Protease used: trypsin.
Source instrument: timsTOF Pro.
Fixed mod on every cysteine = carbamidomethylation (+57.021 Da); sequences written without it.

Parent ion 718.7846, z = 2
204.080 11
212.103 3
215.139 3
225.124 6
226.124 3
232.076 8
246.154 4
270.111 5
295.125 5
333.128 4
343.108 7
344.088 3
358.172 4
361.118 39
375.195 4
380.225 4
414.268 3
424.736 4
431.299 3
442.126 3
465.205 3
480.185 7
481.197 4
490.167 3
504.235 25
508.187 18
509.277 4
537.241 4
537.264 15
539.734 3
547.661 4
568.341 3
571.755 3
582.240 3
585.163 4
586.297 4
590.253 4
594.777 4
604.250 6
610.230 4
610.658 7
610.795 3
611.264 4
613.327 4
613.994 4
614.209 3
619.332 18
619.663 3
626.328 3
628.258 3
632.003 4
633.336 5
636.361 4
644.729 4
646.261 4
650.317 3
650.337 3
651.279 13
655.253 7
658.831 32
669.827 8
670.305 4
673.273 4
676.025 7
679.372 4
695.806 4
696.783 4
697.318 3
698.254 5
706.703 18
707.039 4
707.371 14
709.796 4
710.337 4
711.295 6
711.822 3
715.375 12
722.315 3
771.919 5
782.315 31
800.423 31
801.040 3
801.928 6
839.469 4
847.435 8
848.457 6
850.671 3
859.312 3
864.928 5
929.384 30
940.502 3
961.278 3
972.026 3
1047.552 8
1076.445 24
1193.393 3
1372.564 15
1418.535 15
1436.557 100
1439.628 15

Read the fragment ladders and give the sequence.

At charge 2+, a precursor m/z of 718.7846 gives a neutral mass of 1435.555 Da.

y series read C-terminus first; origin at water plus a proton (19.018):
y2 246.154: +227.136 = possibly A + R, or L/I + N, or Q + V
y3 375.195: +129.041 = E
y4 504.235: +129.040 = E
y5 651.279: +147.044 = M(+15.99)
y6 782.315: +131.036 = M
y7 929.384: +147.069 = F
y8 1076.445: +147.061 = F
Interval from the last y ion to the full peptide (MH+): 360.12 = a gap, not read here

b fragments, read from the N-terminus, starting with one proton (1.007):
b2 232.076: +231.069 = possibly A + C(+57.02)
b3 361.118: +129.042 = E
b4 508.187: +147.069 = F
b5 655.253: +147.066 = F

From these steps alone: [231.069 Da]EFFMM(ox)EE[227.136 Da].

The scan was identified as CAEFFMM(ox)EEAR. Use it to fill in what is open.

Gap 231.069 -> C(cam)A (231.068)
Gap 227.136 -> AR (227.138)
Its calculated mass is 1435.557 Da, and the precursor gives 1435.555.

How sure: 95%
Fragment annotation:
246.154,y2+ +AR
375.195,y3+ +E
504.235,y4+ +E
651.279,y5+ +M(ox)
782.315,y6+ +M
929.384,y7+ +F
465.205,y7++
1076.445,y8+ +F
232.076,b2+ +CA
361.118,b3+ +E
508.187,b4+ +F
655.253,b5+ +F
358.172,y3-NH3+
343.108,b3-H2O+
490.167,b4-H2O+
204.080,a2+
333.128,a3+
1436.557,precursor+